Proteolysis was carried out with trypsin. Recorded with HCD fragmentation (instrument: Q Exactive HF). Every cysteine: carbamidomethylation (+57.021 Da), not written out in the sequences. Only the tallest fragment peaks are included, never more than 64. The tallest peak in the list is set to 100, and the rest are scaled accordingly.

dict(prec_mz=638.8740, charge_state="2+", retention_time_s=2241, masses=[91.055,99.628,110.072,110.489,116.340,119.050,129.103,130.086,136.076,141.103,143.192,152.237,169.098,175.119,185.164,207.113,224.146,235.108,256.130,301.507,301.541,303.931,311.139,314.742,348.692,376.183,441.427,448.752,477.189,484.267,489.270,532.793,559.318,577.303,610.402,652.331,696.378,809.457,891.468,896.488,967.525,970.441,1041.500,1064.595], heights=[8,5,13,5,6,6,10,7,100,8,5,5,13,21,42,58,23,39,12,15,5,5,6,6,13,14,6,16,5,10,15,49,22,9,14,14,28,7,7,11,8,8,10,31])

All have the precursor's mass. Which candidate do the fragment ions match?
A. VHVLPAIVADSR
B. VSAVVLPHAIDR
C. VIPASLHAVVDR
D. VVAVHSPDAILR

Option C. Looking at matched b and y ions, we get 1 for A, 1 for B, 11 for C and 1 for D.

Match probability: 99%
Fragment assignments: y10^2 at 532.793; a2 at 185.164; y10 at 1064.595; y6 at 696.378; y5 at 559.318; y1 at 175.119; y8^2 at 448.752; H immonium at 110.072; y6^2 at 348.692; PAS internal at 256.130; y8 at 896.488; y9^2 at 484.267; PASLHA internal at 577.303; y9 at 967.525; y7 at 809.457